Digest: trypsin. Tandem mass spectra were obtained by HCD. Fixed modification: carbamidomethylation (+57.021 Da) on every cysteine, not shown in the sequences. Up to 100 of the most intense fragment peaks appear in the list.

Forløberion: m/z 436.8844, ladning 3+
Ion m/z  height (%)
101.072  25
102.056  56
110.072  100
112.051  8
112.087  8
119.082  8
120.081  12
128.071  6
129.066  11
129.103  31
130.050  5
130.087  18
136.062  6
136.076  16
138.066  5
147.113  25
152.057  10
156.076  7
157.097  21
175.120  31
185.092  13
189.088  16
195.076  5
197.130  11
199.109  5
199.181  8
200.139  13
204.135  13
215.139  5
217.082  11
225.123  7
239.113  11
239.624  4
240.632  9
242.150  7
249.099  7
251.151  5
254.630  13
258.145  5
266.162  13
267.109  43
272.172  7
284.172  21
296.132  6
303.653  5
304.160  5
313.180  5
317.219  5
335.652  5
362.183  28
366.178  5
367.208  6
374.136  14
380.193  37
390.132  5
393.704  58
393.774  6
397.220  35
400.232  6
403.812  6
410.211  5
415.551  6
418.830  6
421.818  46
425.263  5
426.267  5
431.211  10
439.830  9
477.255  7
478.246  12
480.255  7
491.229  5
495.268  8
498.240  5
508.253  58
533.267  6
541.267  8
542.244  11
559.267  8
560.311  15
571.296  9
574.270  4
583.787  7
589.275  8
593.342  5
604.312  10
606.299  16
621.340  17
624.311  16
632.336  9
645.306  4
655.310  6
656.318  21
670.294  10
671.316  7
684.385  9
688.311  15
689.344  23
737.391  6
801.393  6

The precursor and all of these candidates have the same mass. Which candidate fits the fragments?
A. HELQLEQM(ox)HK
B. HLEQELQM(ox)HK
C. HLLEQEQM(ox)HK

Answer: A
For the b and y ions, the match counts are 11 for A, 9 for B and 7 for C.

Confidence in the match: very strong, 99%
Peak identities: {"101.072": "imm(Q)", "102.056": "imm(E)", "110.072": "imm(H)", "129.103": "y1-H2O", "130.087": "y1-NH3", "147.113": "y1", "239.113": "a2", "249.099": "b2-H2O", "254.630": "b4 2+", "266.162": "y2-H2O", "267.109": "b2", "284.172": "y2", "335.652": "y5-H2O 2+", "362.183": "b3-H2O", "367.208": "y3-CH4SO", "380.193": "b3", "415.551": "precursor-CH4SO 3+", "431.211": "y3", "480.255": "a4", "491.229": "b4-NH3", "495.268": "y4-CH4SO", "508.253": "b4", "542.244": "y4-NH3", "559.267": "y4", "593.342": "a5", "604.312": "b5-NH3", "621.340": "b5", "624.311": "y5-CH4SO", "670.294": "y5-H2O", "688.311": "y5", "801.393": "y6"}